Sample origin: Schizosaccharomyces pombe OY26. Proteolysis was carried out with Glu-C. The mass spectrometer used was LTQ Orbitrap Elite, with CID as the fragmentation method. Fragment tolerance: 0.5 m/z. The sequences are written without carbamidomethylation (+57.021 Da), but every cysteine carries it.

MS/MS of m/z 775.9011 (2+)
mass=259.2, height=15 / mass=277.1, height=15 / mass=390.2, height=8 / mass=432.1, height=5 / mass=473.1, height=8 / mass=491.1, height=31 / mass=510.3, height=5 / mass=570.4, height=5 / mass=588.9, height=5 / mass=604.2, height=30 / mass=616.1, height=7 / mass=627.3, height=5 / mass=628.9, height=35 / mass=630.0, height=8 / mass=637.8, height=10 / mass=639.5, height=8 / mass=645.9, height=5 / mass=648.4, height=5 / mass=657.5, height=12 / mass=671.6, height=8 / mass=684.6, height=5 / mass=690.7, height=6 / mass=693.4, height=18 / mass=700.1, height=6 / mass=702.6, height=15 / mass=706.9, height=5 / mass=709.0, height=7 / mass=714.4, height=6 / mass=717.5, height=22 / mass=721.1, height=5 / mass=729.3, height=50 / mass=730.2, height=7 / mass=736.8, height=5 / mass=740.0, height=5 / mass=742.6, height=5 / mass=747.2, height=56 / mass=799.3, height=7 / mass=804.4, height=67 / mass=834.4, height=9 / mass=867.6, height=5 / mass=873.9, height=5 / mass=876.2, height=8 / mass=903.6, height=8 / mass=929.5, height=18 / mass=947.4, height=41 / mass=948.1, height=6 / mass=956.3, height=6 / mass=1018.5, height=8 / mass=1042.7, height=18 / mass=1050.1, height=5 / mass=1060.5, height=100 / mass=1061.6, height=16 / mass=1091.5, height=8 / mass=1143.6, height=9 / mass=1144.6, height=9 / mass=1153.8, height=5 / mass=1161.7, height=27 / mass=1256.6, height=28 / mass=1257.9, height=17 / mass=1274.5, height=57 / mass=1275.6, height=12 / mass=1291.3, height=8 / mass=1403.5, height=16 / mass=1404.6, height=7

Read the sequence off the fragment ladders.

Precursor: m/z 775.9011; charge: 2+; neutral mass: 1549.788 Da.

y ions read from the C-terminal end; the starting point is water plus a proton (19.018):
y2 277.1: +258.1 = perhaps E + E
y3 390.2: +113.1 = L/I
y4 491.1: +100.9 = T
y5 604.2: +113.1 = L/I
y6 717.5: +113.3 = L/I
y7 804.4: +86.9 = S
y8 903.6: +99.2 = V
y9 1018.5: +114.9 = D
End of the y ladder to MH+: 532.3 = an unread stretch

b ladder (N-terminus first), start = proton (1.007):
b? 648.4: +647.4 = an unread stretch
b? 747.2: +98.8 = V
b? 834.4: +87.2 = S
b? 947.4: +113.0 = L/I
b? 1060.5: +113.1 = L/I
b? 1161.7: +101.2 = T
b? 1274.5: +112.8 = L/I
b? 1403.5: +129.0 = E
End of the b ladder to MH+ - H2O: 129.3 = E

Sequence with mass gaps: <gap 532.3>DVSLLTLEE. L stands for leucine or isoleucine, which have the same mass.

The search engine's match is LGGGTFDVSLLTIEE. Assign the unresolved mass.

LGGGTF weighs 532.265, for the gap of 532.3.
Total: 1549.788 Da calculated, 1549.788 Da from the precursor.

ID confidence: firm
What each peak is:
277.1: y(2)
390.2: y(3)
491.1: y(4)
604.2: y(5)
717.5: y(6)
804.4: y(7)
903.6: y(8)
1018.5: y(9)
648.4: b(7)
747.2: b(8)
834.4: b(9)
947.4: b(10)
1060.5: b(11)
1161.7: b(12)
1274.5: b(13)
1403.5: b(14)
473.1: y(4)-H2O
729.3: b(8)-H2O
929.5: b(10)-H2O
1042.7: b(11)-H2O
1143.6: b(12)-H2O
1256.6: b(13)-H2O
730.2: b(8)-H2O M+1
1061.6: b(11) M+1
1275.6: b(13) M+1
1404.6: b(14) M+1